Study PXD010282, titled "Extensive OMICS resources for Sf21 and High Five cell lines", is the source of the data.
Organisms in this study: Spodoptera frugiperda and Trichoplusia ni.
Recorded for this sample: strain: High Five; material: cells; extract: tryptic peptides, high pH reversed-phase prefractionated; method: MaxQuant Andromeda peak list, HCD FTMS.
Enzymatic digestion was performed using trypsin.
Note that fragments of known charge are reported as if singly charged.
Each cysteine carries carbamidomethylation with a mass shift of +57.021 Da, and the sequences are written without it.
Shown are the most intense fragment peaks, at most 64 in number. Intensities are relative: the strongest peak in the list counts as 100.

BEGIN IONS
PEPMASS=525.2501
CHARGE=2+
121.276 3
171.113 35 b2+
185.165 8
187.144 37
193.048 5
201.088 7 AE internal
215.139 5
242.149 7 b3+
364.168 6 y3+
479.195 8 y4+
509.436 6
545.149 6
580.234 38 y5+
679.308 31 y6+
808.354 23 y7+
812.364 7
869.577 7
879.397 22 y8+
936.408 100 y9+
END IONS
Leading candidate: IGAEVTDCGK, very high
PTMs: only the fixed ones | Formula: C42H72N12O17S | Calculated mass: 1048.4859 Da | Precursor error: -0.3 ppm | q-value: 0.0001 | Residues the ladder does not order: C8-K10